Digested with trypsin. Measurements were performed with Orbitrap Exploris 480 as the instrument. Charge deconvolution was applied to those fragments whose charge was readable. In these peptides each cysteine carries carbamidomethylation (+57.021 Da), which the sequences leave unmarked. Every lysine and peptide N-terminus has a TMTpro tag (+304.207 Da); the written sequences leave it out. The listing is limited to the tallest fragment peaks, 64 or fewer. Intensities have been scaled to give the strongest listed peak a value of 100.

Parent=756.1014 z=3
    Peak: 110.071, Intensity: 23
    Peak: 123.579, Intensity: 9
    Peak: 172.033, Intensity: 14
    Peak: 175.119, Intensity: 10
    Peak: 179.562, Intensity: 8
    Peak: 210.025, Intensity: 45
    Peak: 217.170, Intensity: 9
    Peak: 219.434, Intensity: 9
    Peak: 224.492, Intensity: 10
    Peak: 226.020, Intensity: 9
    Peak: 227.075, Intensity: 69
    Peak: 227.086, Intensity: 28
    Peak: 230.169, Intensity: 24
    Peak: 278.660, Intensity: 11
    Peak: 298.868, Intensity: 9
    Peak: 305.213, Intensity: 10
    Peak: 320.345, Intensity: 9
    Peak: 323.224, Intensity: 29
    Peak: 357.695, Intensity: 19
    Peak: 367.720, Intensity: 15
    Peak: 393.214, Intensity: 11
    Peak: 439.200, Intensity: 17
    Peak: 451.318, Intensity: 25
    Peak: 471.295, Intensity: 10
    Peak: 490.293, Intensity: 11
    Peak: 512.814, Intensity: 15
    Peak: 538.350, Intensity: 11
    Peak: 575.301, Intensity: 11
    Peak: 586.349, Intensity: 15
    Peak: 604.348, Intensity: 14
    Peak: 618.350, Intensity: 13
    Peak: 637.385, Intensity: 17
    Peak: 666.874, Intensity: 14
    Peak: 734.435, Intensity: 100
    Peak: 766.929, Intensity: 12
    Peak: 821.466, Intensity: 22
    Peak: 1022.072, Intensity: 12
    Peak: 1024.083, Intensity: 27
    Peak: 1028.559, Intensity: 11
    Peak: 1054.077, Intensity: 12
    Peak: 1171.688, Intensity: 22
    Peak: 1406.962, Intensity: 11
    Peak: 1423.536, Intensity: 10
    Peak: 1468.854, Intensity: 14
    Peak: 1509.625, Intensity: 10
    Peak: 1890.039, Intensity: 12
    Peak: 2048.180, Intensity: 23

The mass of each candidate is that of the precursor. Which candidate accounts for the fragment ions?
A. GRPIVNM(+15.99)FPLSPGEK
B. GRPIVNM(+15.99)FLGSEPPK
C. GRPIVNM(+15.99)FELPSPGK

Selected: A, GRPIVNM(+15.99)FPLSPGEK. In terms of matched b and y ions, the counts are 9 for A, 3 for B and 3 for C.

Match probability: 0.99
Fragment annotation: 734.435 -> y4, 451.318 -> y1, 1171.688 -> b8-64, 821.466 -> y5, 637.385 -> y3, 367.720 -> y4^2, 1468.854 -> b11-64, 666.874 -> b9^2, 618.350 -> b8^2, 766.929 -> b11^2, 471.295 -> b6^2, 305.213 -> tag ion